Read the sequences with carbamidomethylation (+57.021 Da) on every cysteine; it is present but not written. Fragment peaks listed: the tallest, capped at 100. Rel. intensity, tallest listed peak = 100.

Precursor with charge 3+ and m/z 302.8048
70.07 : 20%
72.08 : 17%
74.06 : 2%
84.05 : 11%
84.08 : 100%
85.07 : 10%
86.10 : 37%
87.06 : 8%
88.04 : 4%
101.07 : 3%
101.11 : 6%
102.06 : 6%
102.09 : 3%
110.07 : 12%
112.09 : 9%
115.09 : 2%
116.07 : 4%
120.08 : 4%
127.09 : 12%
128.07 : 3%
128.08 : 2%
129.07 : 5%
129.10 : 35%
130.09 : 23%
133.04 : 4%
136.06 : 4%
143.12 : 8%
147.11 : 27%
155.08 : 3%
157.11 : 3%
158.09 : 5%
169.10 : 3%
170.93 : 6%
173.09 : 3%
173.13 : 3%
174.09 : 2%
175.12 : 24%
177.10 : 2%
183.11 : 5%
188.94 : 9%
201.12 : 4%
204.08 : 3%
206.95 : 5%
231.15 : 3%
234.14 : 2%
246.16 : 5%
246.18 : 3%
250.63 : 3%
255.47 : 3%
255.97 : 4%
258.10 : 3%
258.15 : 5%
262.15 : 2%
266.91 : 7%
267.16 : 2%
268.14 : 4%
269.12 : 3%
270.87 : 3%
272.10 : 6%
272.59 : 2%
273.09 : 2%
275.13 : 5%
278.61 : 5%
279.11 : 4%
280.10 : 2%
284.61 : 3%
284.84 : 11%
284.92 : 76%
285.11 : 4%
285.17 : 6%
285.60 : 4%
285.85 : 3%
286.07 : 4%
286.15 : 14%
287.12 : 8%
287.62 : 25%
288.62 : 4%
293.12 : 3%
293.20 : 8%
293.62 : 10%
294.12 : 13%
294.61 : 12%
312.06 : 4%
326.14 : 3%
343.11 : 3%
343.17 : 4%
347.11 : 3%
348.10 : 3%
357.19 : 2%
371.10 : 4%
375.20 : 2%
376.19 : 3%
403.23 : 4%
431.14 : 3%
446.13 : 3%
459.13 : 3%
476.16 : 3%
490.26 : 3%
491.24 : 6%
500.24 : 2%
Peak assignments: 175.12 -> y1+, 246.16 -> y2+, 375.20 -> y3+, 275.13 -> b2+, 157.11 -> y1-H2O+, 158.09 -> y1-NH3+, 357.19 -> y3-H2O+, 70.07 -> immonium P, 84.05 -> immonium E-H2O, 102.06 -> immonium E, 110.07 -> immonium H, 112.09 -> immonium R-NH3, 133.04 -> immonium C(cam)
Best candidate: HHCPEAR
How sure: 0.90
Modified residues: only the fixed ones
Theoretical neutral mass: 905.3926 Da
Share of listed intensity explained: 13%
Cleavages seen: 4 of 6
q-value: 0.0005
Taxon: Homo sapiens
Residues the ladder does not order: C3-P4

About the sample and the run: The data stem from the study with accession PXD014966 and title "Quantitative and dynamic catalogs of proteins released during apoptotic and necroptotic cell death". Source species: Homo sapiens. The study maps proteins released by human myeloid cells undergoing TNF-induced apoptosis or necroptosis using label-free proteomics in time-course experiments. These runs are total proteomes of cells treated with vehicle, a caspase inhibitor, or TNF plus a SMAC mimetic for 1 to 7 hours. Recorded for this sample: time: 7 h; method: label-free. Protease: trypsin. Spectra were acquired by HCD fragmentation.